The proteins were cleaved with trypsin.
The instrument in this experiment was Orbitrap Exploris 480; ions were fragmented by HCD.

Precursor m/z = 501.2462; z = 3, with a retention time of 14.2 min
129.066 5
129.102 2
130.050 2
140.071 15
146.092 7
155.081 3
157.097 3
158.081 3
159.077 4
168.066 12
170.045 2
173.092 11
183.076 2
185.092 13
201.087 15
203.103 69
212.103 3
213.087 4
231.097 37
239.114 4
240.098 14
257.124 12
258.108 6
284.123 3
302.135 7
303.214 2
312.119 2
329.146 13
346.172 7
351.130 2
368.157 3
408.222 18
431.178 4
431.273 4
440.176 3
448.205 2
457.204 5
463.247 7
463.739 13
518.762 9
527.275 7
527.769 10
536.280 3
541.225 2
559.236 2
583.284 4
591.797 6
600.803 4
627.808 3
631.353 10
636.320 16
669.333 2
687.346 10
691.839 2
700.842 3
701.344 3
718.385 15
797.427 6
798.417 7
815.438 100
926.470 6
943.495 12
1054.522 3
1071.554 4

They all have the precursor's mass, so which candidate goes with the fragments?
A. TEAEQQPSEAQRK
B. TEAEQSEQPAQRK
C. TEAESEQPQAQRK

A.

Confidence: 99%
Annotated peaks: y2 303.214 | y3 431.273 | y5 631.353 | y6 718.385 | y7 815.438 | y7^2 408.222 | y8 943.495 | y9 1071.554 | y9^2 536.280 | y10^2 600.803 | y11^2 636.320 | y12^2 700.842 | b2 231.097 | b3 302.135 | b4 431.178 | b5 559.236 | y1-18 129.102 | y7-18 797.427 | y7-17 798.417 | y8-17 926.470 | y8-18^2 463.247 | y8-17^2 463.739 | y9-17 1054.522 | y9-18^2 527.275 | y9-17^2 527.769 | y10-18^2 591.797 | y11-17^2 627.808 | y12-18^2 691.839 | b2-18 213.087 | b3-18 284.123 | b5-18 541.225 | a2 203.103 | PS-28 internal 157.097 | EA-28 internal 173.092 | EA-18 internal 183.076 | PS internal 185.092 | EA internal 201.087 | EQ-18 internal 240.098 | QQ internal 257.124 | EQ internal 258.108 | AEQ internal 329.146 | AEQQ internal 457.204 | PSEAQR internal 669.333 | y12^2 iso1 701.344